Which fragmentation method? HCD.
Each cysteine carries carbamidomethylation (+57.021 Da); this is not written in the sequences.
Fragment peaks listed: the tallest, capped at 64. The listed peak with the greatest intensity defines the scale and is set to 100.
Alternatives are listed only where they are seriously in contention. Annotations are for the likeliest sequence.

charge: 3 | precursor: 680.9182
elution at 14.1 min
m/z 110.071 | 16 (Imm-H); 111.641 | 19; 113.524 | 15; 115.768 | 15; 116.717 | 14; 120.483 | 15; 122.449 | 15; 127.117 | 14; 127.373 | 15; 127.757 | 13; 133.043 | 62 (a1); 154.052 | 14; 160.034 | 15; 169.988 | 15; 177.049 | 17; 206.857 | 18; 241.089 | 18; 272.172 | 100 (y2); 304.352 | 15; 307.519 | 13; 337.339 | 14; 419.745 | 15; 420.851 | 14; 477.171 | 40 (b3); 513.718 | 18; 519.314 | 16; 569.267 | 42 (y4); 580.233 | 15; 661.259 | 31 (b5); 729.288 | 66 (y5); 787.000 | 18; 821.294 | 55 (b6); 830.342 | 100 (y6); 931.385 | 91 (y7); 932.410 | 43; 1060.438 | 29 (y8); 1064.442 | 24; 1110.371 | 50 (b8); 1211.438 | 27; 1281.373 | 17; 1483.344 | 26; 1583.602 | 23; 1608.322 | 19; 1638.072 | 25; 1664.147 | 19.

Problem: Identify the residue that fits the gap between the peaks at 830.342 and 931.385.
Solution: The distance between the peaks is 101.043, which fits the residue mass of threonine (T), 101.048.

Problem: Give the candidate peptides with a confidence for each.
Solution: CCRPSCCETTCCHPR
How sure: 0.99

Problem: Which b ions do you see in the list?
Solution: b3, b5, b6 and b8.

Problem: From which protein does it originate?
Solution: Keratin-associated protein 4-9 (KRTAP4-9, Q9BYQ8), residues 104 to 118.